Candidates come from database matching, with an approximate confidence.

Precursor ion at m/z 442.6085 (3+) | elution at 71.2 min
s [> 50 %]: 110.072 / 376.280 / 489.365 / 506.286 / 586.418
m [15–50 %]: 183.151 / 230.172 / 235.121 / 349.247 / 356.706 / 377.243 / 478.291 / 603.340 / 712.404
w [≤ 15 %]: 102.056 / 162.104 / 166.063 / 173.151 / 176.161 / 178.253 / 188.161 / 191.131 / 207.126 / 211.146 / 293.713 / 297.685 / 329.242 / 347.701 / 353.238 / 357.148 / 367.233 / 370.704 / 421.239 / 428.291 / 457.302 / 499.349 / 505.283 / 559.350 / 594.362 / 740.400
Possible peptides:
1) [+229.1629]-FEPHPLK[+229.1629] - very strong, 99%
Mods: a TMT 6/10/11-plex tag on the N-terminus and a TMT 6/10/11-plex tag on K7
Elemental formula: C58[13C]8H102N12[15N]2O14
Error: +9.6 ppm
Share of listed intensity explained: 90%
Backbone bonds with an ion: 6 of 6
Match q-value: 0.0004
Protein match: Riboflavin biosynthesis protein (Dhaf_3672, B8FR02)
Protein positions: 52-58
Peptide ends: one end was not made by the enzyme
Order taken from the database: none
Fragment ions: imm(E) = 102.056 | imm(H) = 110.072 | int. PL-CO = 183.151 | int. PH-CO = 207.126 | int. PL = 211.146 | whole tag = 230.172 | int. PH = 235.121 | y3++ = 293.713 | a1 = 349.247 | b4++ = 370.704 | y1 = 376.280 | b1 = 377.243 | a2 = 478.291 | y2 = 489.365 | b2 = 506.286 | y3 = 586.418 | b3 = 603.340 | a4 = 712.404 | b4 = 740.400

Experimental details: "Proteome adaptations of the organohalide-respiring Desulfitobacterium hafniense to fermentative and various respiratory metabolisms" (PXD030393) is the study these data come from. This one is from Desulfitobacterium hafniense DCB-2. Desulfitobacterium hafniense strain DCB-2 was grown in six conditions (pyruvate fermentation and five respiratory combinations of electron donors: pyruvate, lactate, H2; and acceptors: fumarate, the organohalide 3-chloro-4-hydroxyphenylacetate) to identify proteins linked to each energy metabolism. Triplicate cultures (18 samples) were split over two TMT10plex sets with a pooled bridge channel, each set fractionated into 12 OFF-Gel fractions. Recorded for this sample: strain: DCB-2; material: cells; extract: OFF-Gel peptide fraction; fraction: 09. The digesting enzyme was trypsin. Acquisition: HCD on Orbitrap Fusion Lumos.